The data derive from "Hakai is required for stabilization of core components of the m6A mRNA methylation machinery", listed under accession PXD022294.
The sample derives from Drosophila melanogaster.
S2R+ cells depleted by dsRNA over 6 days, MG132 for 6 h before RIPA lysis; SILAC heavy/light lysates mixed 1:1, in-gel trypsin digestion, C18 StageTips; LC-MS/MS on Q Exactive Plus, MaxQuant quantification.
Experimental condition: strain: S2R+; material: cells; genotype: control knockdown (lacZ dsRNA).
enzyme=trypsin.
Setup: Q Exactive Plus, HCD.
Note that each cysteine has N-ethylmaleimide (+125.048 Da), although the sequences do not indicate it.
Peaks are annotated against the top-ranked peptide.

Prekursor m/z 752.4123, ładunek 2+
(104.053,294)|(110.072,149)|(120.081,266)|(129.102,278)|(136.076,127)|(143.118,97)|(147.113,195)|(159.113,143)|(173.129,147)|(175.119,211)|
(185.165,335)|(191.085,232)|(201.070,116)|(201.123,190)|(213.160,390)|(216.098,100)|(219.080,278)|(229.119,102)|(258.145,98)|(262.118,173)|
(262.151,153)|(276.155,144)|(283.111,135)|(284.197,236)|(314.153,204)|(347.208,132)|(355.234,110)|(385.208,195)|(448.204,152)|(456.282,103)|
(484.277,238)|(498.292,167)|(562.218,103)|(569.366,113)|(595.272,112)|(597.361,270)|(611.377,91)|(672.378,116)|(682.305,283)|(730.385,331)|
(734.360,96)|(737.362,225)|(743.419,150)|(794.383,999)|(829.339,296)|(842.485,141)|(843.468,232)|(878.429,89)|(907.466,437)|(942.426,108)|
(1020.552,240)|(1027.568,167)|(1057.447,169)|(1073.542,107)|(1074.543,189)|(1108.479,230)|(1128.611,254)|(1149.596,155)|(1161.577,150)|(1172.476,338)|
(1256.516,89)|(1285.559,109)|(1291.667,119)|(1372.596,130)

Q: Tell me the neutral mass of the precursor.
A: First m/z − 1.00728, then × 2: 1502.810 Da.

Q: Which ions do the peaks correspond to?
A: 175.12 is y1 | 262.15 is y2 | 737.36 is y7 | 794.38 is y8 | 907.47 is y9 | 1020.55 is y10 | 1149.60 is y11 | 1291.67 is y13 | 213.16 is b2 | 284.20 is b3 | 355.23 is b4 | 484.28 is b5 | 597.36 is b6 | 730.39 is y8-CH4SO | 843.47 is y9-CH4SO | 185.17 is a2 | 456.28 is a5 | 569.37 is a6 | 258.15 is AVS internal | 385.21 is LAAE internal | 104.05 is M immonium

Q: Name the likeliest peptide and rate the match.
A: VLAAELLGGM[Oxidation]TAVSR
Probability: 99%
Looks chimeric with: MSIDDIM[Oxidation]SFGDEK/2 at m/z 752.32, with 147.11 is y1 | 219.08 is b2 | 276.16 is y2 | 448.20 is y4 | 562.22 is b5 | 595.27 is y5 | 682.31 is y6 | 829.34 is y7 | 942.43 is y8 | 1057.45 is y9 | 1172.48 is y10 | 1285.56 is y11 | 1372.60 is y12